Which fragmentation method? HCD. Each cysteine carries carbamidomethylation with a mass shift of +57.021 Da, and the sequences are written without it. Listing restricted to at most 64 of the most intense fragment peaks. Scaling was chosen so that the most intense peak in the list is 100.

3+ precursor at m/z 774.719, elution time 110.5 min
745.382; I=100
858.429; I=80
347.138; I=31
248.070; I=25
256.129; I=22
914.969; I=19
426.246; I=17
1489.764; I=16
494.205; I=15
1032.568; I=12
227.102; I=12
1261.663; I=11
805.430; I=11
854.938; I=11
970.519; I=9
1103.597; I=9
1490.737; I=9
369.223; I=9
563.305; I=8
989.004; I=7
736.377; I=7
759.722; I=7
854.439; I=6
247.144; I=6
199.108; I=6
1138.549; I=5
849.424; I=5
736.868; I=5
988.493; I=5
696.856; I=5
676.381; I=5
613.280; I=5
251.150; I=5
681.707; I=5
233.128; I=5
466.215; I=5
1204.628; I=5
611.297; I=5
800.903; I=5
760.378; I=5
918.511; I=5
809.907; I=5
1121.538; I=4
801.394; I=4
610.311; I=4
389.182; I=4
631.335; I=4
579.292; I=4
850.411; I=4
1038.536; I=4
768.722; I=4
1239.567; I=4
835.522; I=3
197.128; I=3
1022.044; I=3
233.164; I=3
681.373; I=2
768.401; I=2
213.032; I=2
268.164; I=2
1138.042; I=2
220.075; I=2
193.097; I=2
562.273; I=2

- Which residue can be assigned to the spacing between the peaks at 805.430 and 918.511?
  The residue matching the gap of 113.081 is leucine or isoleucine (L/I), residue mass 113.084.

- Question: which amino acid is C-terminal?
  R = arginine.

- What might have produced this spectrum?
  {"SCVFLPEPMGTANIQ(deam)LHGPPR": "99%"}

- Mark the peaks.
  745.382: y14++, 858.429: y16++, 347.138: b3, 248.070: b2, 914.969: y17++, 426.246: y4, 1489.764: y14, 494.205: b4, 1032.568: y9, 227.102: PE internal, 1261.663: y12, 805.430: y7, 1103.597: y10, 369.223: y3, 563.305: y5, 736.377: y14-H2O++, 247.144: VF internal, 199.108: PE-CO internal, 849.424: y16-H2O++, 736.868: y14-NH3++, 988.493: y18++, 696.856: y13++, 676.381: y6, 251.150: LH internal, 1204.628: y11, 800.903: y15-H2O++, 918.511: y8, 809.907: y15++, 801.394: y15-NH3++, 631.335: y12++, 768.722: prec-H2O+++, 220.075: a2

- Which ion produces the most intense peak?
  m/z 745.382 is y14++: the last 14 residues (PMGTANIQLHGPPR), charge 2+.